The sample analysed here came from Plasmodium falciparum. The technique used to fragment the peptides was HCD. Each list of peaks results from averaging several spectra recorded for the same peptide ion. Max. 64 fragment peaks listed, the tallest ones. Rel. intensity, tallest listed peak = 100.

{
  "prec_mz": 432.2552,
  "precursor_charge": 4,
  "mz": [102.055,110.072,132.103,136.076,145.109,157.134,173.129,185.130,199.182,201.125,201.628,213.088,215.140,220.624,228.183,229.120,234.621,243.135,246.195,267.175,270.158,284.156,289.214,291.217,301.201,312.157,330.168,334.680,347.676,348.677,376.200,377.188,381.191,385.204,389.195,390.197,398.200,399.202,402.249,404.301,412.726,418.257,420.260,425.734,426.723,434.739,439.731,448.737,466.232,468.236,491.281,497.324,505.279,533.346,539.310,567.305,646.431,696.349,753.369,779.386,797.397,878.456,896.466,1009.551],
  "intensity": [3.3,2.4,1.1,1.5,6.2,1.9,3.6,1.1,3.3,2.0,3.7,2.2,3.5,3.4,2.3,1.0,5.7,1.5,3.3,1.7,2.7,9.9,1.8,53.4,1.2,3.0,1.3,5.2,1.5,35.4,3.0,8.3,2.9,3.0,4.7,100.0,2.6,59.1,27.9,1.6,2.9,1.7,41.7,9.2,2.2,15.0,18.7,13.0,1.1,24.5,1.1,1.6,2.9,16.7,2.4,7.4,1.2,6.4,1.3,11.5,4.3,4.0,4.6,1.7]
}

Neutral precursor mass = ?
Evaluating 4 × (m/z − 1.00728) gives 1724.992 Da.

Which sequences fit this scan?
[iTRAQ4plex]-EGHVETVLALLEK[iTRAQ4plex] (secure, 99%)

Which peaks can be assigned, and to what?
102.055 imm(E), 110.072 imm(H), 145.109 intact tag, 157.134 int. LA-CO, 173.129 int. TV-CO, 185.130 int. LA, 201.125 int. TV, 201.628 y2-H2O^2, 215.140 int. LE-CO, 229.120 int. VE, 234.621 b3^2, 243.135 int. LE, 267.175 y3^2, 284.156 b4^2, 291.217 y1, 312.157 int. VET-H2O, 330.168 int. VET, 348.677 b5^2, 390.197 b6-H2O^2, 399.202 b6^2, 402.249 y2-H2O, 420.260 y2, 439.731 b7-H2O^2, 448.737 b7^2, 468.236 b3, 505.279 b8^2, 533.346 y3, 539.310 a4, 567.305 b4, 646.431 y4, 696.349 b5, 779.386 b6-H2O, 797.397 b6, 878.456 b7-H2O, 896.466 b7, 1009.551 b8

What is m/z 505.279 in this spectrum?
m/z 505.279 is assigned as b8^2, that is, the first 8 residues (EGHVETVL), charge 2+.

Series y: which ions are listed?
y1, y2, y3 and y4.